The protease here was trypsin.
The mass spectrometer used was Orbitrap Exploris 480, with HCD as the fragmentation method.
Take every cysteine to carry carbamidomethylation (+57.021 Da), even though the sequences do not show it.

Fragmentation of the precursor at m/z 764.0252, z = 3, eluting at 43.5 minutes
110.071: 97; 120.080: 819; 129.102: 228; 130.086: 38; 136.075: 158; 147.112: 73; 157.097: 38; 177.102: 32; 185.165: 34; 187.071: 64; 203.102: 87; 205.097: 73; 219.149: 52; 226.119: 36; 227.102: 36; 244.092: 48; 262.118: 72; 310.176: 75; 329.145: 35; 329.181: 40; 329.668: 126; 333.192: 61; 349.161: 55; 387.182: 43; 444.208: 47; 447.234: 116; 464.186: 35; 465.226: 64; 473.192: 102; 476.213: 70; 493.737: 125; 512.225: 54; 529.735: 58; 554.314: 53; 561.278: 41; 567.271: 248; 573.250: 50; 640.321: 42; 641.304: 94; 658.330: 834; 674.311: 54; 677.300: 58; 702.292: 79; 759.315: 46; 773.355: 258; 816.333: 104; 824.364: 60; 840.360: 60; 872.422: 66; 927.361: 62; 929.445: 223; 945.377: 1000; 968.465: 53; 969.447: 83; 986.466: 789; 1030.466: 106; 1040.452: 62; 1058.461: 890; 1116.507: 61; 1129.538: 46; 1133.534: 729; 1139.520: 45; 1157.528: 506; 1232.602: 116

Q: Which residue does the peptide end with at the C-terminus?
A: The residue is lysine (K).

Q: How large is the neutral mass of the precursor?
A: Neutral mass = 3 × (m/z − 1.00728) = 2289.054 Da.

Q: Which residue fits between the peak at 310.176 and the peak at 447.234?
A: Spacing 137.058 -> histidine (H), residue mass 137.059.

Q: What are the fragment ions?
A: 147.112 y1 | 310.176 y2 | 447.234 y3 | 561.278 y4 | 658.330 y5 | 329.668 y5(2+) | 773.355 y6 | 387.182 y6(2+) | 872.422 y7 | 929.445 y8 | 465.226 y8(2+) | 986.466 y9 | 493.737 y9(2+) | 1133.534 y10 | 567.271 y10(2+) | 1232.602 y11 | 329.181 b3 | 444.208 b4 | 573.250 b5 | 702.292 b6 | 759.315 b7 | 816.333 b8 | 945.377 b9 | 473.192 b9(2+) | 1058.461 b10 | 529.735 b10(2+) | 1157.528 b11 | 129.102 y1-H2O | 130.086 y1-NH3 | 641.304 y5-NH3 | 969.447 y9-NH3 | 1116.507 y10-NH3 | 927.361 b9-H2O | 464.186 b9-H2O(2+) | 1040.452 b10-H2O | 1139.520 b11-H2O | 1030.466 a10 | 1129.538 a11 | 157.097 GV internal | 177.102 FG-CO internal | 187.071 EG internal | 205.097 FG internal | 244.092 EGG internal | 262.118 FGG internal | 329.145 GGVD internal | 349.161 PNH internal | 512.225 PNHY internal | 110.071 H immonium | 120.080 F immonium | 136.075 Y immonium

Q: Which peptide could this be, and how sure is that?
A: KAEDEEGGELVFGGVDPNHYK [0.99]

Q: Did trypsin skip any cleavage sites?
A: It contains 1, located after K1.